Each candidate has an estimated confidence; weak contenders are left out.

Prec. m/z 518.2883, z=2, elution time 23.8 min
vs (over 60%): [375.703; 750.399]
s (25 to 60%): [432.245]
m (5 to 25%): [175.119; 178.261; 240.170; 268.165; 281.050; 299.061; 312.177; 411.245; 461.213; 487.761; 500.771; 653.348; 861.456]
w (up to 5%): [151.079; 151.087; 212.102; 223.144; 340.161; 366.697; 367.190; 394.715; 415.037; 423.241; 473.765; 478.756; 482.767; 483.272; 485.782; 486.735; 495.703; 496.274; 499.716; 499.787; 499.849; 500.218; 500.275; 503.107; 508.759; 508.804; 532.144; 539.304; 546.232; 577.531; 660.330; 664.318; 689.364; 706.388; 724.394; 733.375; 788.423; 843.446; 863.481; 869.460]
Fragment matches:
m/z 375.703: y6^2
m/z 750.399: y6
m/z 432.245: y7^2
m/z 268.165: b3-H2O
m/z 312.177: y2
m/z 411.245: y3
m/z 653.348: y5
m/z 861.456: b8
m/z 175.119: y1
m/z 863.481: y7
m/z 539.304: y4
m/z 367.190: y6-NH3^2
m/z 483.272: y8^2 13C
m/z 706.388: b7-H2O
m/z 733.375: y6-NH3
m/z 482.767: y8^2
m/z 843.446: b8-H2O
m/z 473.765: y8-H2O^2
m/z 212.102: int PN
m/z 340.161: int PNQ
m/z 724.394: b7
Candidate: ATLPNQVHR [secure]
Mods: none; Formula: C44H74N16O13; Bonds covered: 8 of 8; Stretches of unproven order: none

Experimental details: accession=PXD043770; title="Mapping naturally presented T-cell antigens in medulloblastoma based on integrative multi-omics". The sample originates from Homo sapiens. These peptides were analyzed without prior protease digestion. The fragmentation method was CID, and the measurements were made on Orbitrap Fusion Lumos.